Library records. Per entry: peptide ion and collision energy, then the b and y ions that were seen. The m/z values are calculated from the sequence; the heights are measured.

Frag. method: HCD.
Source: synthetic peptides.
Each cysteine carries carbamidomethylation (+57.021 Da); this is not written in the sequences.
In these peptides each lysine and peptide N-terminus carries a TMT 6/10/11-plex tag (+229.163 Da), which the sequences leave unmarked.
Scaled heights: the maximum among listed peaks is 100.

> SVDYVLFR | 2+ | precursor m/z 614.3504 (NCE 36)
175.119 83 y1
317.202 21 b1
322.187 11 y2
416.271 10 b2
435.271 8 y3
531.298 100 b3
534.340 5 y4
694.361 83 b4
697.403 97 y5
793.429 89 b5
812.430 13 y6
906.513 48 b6
911.499 14 y7

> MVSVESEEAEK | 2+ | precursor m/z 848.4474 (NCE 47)
361.211 100 b1
376.276 23 y1
460.279 38 b2
505.318 6 y2
547.311 38 b3
576.355 7 y3
646.380 8 b4
705.398 1 y4
775.422 8 b5
834.441 1 y5
862.454 3 b6
921.473 1 y6
991.497 1 b7

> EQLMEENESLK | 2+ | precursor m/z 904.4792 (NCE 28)
359.213 75 b1
376.276 88 y1
487.271 100 b2
489.360 31 y2
576.392 60 y3
600.355 74 b3
705.434 19 y4
731.396 57 b4
819.477 44 y5
860.439 55 b5
948.520 38 y6
989.481 45 b6
1077.562 42 y7
1103.524 29 b7
1208.603 55 y8
1232.567 39 b8
1319.599 33 b9
1321.687 35 y9
1432.683 28 b10
1449.746 26 y10

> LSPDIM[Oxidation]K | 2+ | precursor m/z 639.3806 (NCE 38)
343.254 100 b1
376.276 37 y1
424.741 4 y5²⁺
430.286 82 b2
468.257 2 y6²⁺
523.311 7 y2
636.395 10 y3
642.366 53 b4
751.422 1 y4
755.450 10 b5
848.475 8 y5
902.485 2 b6
935.507 7 y6